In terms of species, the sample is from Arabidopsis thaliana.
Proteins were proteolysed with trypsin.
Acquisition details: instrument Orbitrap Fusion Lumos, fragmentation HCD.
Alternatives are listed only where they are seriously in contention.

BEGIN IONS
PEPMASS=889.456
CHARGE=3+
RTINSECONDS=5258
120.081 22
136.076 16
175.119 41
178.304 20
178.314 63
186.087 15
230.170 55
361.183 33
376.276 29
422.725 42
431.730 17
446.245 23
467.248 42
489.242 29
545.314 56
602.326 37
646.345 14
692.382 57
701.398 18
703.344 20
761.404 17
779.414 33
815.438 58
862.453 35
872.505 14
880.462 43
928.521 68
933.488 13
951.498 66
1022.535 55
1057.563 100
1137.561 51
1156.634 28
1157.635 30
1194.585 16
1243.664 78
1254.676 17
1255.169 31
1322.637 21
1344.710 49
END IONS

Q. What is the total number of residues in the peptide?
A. 23 amino acid residues.

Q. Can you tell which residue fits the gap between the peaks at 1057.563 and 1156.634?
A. The residue matching the gap of 99.071 is valine (V), residue mass 99.068.

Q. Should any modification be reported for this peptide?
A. Yes, report a TMT 6/10/11-plex tag on the N-terminus.

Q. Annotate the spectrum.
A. y1 +R 175.119, y3 +GE 361.183, y4 +Q 489.242, y5 +L 602.326, y6 +V 701.398, y7 +N 815.438, y8 +I 928.521, y9 +E 1057.563, y10 +V 1156.634, y11 +S 1243.664, y12 +T 1344.710, b2 +[TMT6plex]-SE 446.245, b3 +V 545.314, b4 +F 692.382, b5 +S 779.414, b6 +T 880.462, b7 +A 951.498, b8 +A 1022.535, b9 +D 1137.561, b10 +G 1194.585, b11 +Q 1322.637, b5-H2O 761.404, b6-H2O 862.453, b7-H2O 933.488, GQ internal 186.087, imm F 120.081, intact tag 230.170, y10 iso1 1157.635

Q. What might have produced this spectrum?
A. [TMT6plex]-SEVFSTAADGQTSVEINVLQGER (0.99)

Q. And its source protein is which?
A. Heat shock 70 kDa protein 7, chloroplastic (HSP70-7, Q9LTX9), residues 494 to 516; it is shared, with other genes numbering 4.

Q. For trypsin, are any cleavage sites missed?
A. Zero missed sites.